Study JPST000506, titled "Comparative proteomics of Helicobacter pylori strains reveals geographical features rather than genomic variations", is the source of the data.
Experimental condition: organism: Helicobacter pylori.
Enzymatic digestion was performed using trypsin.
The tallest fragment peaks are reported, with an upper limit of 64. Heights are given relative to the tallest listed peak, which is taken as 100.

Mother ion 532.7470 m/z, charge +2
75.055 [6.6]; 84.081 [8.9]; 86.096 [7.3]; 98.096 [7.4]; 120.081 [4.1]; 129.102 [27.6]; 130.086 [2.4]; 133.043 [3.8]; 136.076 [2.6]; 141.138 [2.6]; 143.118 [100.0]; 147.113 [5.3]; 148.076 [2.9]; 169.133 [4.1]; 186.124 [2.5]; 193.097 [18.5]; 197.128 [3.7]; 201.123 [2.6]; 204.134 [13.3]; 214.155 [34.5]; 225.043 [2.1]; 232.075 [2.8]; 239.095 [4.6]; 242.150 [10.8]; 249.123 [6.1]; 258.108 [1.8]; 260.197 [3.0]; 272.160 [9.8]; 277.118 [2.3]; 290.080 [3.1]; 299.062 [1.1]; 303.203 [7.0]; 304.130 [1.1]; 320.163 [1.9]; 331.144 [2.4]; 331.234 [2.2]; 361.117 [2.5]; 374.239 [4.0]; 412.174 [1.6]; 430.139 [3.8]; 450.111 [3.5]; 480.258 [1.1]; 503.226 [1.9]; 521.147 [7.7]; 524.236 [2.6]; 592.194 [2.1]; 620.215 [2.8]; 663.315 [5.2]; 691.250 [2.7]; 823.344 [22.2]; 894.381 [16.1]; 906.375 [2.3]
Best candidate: [Carbamidomethyl]-IAC[Carbamidomethyl]EC[Carbamidomethyl]AVGK, 85%
Calculated monoisotopic mass: 1063.4791 Da
Precursor error: +0.4 ppm
Residues the ladder does not order: E4-C5
Fragment annotation: 84.081 [Imm-K-NH3]; 86.096 [Imm-L/I]; 129.102 [y1-H2O]; 130.086 [y1-NH3]; 133.043 [Imm-C(cam)]; 143.118 [a1]; 147.113 [y1]; 186.124 [y2-H2O]; 204.134 [y2]; 214.155 [a2]; 232.075 [AC[Carbamidomethyl] internal]; 242.150 [b2]; 290.080 [C[Carbamidomethyl]E internal]; 303.203 [y3]; 331.144 [C[Carbamidomethyl]AV internal]; 361.117 [AC[Carbamidomethyl]E internal]; 374.239 [y4]; 412.174 [y7++]; 450.111 [C[Carbamidomethyl]EC[Carbamidomethyl] internal]; 521.147 [AC[Carbamidomethyl]EC[Carbamidomethyl] internal]; 524.236 [precursor-NH3++]; 663.315 [y6]; 691.250 [b5]; 823.344 [y7]; 894.381 [y8]